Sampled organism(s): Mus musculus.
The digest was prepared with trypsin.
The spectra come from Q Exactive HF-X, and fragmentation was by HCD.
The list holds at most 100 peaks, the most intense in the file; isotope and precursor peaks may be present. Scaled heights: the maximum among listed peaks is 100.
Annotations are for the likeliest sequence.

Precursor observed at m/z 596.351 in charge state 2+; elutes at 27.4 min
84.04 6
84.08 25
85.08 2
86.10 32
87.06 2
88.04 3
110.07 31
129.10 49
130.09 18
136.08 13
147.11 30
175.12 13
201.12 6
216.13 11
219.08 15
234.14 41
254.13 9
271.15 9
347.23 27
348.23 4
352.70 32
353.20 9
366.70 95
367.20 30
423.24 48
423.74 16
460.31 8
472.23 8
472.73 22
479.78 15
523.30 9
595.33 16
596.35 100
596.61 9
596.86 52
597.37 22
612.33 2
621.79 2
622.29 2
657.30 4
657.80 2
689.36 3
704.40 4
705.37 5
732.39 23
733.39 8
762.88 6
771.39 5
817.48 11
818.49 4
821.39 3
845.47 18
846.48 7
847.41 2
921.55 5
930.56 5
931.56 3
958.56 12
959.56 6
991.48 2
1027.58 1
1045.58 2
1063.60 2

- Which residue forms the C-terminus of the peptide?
  Lysine, i.e. K.

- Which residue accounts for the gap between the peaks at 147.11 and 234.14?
  Taking the difference yields 87.03, in agreement with serine (S), residue mass 87.03.

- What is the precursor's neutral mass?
  Mass (neutral) 1190.687 Da, computed as (m/z − 1.00728) × 2.

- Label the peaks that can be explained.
    84.08 imm. K-NH3
  85.08 imm. K-NH3 isotope
  86.10 imm. L/I
  87.06 a1
  110.07 imm. H
  129.10 y1-H2O
  130.09 y1-NH3
  147.11 y1
  201.12 int LS
  216.13 y2-H2O
  234.14 y2
  254.13 b2-NH3
  271.15 b2
  347.23 y3
  348.23 y3 isotope
  366.70 b6++
  367.20 b6++ isotope
  423.24 b7++
  423.74 b7++ isotope
  460.31 y4
  479.78 b8++
  523.30 b9++
  596.35 parent++
  596.86 parent++ isotope
  704.40 a6
  732.39 b6
  733.39 b6 isotope
  817.48 a7
  818.49 a7 isotope
  845.47 b7
  921.55 y8
  958.56 b8
  959.56 b8 isotope
  1027.58 b9-H2O

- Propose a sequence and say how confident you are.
  * NRPNLHILSK (99%)

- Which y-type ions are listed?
  y1, y2, y3, y4 and y8.

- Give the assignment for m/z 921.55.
  It is y8 at m/z 921.55: the last 8 residues (PNLHILSK), charge 1+.